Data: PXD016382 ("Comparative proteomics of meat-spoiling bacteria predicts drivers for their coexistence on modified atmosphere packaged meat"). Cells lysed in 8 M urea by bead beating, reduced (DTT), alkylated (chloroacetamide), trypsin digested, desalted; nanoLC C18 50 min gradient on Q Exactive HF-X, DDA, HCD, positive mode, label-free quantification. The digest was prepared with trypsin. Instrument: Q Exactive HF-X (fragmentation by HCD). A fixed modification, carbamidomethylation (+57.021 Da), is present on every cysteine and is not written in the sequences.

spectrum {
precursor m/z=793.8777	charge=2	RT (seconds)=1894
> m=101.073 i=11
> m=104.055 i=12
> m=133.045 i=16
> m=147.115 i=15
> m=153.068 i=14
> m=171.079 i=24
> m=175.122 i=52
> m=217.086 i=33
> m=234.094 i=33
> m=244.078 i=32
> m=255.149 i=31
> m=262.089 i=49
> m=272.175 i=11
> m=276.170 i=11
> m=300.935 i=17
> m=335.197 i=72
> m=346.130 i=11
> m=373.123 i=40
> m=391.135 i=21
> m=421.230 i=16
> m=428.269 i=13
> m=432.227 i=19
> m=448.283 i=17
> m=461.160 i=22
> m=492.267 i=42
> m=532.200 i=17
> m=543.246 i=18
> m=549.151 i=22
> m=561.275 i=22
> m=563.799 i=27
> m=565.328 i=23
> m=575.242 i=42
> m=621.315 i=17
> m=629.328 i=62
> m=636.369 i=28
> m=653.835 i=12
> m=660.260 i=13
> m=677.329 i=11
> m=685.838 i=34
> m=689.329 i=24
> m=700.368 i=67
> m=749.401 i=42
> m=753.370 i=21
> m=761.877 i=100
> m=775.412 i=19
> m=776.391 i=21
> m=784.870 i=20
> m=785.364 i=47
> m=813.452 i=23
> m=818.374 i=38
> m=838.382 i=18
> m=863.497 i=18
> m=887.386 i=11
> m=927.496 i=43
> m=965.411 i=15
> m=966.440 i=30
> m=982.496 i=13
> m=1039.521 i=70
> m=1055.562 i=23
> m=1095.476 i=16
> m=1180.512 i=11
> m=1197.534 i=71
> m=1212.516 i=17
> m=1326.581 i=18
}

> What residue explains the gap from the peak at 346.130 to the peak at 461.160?
Gap: 115.030 | Match: aspartate (D) | Residue mass: 115.027

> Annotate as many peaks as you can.
175.122 [y1 +R] | 421.230 [y3 +M[Oxidation]V] | 492.267 [y4 +A] | 629.328 [y5 +H] | 700.368 [y6 +A] | 813.452 [y7 +L] | 927.496 [y8 +N] | 1055.562 [y9 +Q] | 563.799 [y10 2+ +A] | 621.315 [y11 2+ +D] | 685.838 [y12 2+ +E] | 217.086 [b2 +TD] | 346.130 [b3 +E] | 461.160 [b4 +D] | 532.200 [b5 +A] | 660.260 [b6 +Q] | 887.386 [b8 +NL] | 1095.476 [b10 +AH] | 428.269 [y4-CH4SO] | 565.328 [y5-CH4SO] | 636.369 [y6-CH4SO] | 863.497 [y8-CH4SO] | 653.835 [y12-CH4SO 2+] | 677.329 [y12-NH3 2+] | 761.877 [precursor-CH4SO 2+] | 784.870 [precursor-H2O 2+] | 785.364 [precursor-NH3 2+] | 101.073 [immonium Q] | 104.055 [immonium M]

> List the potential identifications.
TDEDAQNLAHAM[Oxidation]VR
Probability: 99%

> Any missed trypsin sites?
There are none.

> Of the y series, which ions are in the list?
y1, y3, y4, y5, y6, y7, y8, y9, y10, y11 and y12.

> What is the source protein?
Pyrimidine-nucleoside phosphorylase (pdp, A0A2X0QIN5, Brochothrix thermosphacta), residues 210 to 223 (shared; other genes: 1).